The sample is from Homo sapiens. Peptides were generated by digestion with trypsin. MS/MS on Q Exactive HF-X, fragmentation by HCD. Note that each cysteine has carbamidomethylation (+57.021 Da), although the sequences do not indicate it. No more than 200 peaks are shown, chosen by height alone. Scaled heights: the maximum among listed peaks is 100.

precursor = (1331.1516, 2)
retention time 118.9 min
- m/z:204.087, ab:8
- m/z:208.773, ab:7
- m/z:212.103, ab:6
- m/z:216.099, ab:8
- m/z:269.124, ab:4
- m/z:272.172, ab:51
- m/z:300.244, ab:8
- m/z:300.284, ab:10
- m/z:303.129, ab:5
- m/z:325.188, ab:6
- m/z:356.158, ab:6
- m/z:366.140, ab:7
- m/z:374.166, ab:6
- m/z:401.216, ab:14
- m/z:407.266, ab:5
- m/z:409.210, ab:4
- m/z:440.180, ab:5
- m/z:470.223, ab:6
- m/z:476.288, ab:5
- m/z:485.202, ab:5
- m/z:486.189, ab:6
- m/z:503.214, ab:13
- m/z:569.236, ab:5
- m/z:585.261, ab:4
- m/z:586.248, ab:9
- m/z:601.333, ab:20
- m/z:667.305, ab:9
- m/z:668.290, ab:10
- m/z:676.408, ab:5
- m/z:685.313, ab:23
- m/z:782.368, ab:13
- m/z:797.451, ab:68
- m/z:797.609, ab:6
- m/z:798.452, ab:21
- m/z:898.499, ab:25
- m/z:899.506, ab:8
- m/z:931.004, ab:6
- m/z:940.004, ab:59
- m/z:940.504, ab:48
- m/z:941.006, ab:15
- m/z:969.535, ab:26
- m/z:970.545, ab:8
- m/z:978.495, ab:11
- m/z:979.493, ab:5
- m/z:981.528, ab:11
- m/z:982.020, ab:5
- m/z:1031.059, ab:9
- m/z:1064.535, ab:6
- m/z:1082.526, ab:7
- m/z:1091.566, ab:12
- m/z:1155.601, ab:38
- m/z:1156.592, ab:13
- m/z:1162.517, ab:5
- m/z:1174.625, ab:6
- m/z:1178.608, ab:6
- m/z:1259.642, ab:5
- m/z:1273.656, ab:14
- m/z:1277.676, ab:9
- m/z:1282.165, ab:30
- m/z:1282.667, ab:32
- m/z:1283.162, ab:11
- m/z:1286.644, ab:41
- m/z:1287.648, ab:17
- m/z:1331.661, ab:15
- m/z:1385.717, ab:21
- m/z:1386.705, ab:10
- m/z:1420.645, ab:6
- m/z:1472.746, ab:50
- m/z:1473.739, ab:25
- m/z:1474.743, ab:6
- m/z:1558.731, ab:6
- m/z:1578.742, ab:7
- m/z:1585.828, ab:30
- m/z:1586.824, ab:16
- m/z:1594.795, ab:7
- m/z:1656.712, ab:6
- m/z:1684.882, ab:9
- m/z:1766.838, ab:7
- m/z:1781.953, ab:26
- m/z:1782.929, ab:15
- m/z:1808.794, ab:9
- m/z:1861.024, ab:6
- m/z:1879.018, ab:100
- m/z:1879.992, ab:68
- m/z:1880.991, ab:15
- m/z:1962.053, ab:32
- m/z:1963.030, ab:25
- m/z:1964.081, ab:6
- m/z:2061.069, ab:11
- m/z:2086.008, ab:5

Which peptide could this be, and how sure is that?
TNSAEVT(ph)PPVLSVMGEATPVSIEPR
Confidence: secure, 99%
Competing matches: none in contention

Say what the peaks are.
m/z 272.172: y2
m/z 401.216: y3
m/z 601.333: y5
m/z 797.451: y7
m/z 898.499: y8
m/z 969.535: y9
m/z 1155.601: y11
m/z 1286.644: y12
m/z 1385.717: y13
m/z 1472.746: y14
m/z 1585.828: y15
m/z 1684.882: y16
m/z 1781.953: y17
m/z 1879.018: y18
m/z 940.004: y18^2+
m/z 216.099: b2
m/z 303.129: b3
m/z 374.166: b4
m/z 503.214: b5
m/z 931.004: y18-18^2+
m/z 1962.053: y19-98
m/z 981.528: y19-98^2+
m/z 1031.059: y20-98^2+
m/z 1174.625: y23-98^2+
m/z 356.158: b4-18
m/z 485.202: b5-18
m/z 486.189: b5-17
m/z 585.261: b6-17
m/z 685.313: b7-98
m/z 782.368: b8-98
m/z 978.495: b10-98
m/z 1091.566: b11-98
m/z 1178.608: b12-98
m/z 1277.676: b13-98
m/z 1594.795: b16-98
m/z 1282.165: p-98^2+
m/z 407.266: internal-PPVL
m/z 798.452: y7 isotope
m/z 899.506: y8 isotope
m/z 940.504: y18^2+ isotope
m/z 941.006: y18^2+ 2nd isotope
m/z 970.545: y9 isotope
m/z 979.493: b10-98 isotope
m/z 1282.667: p-98^2+ isotope
m/z 1283.162: p-98^2+ 2nd isotope
m/z 1287.648: y12 isotope
m/z 1473.739: y14 isotope
m/z 1474.743: y14 2nd isotope
m/z 1586.824: y15 isotope

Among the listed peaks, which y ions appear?
y2, y3, y5, y7, y8, y9, y11, y12, y13, y14, y15, y16, y17 and y18.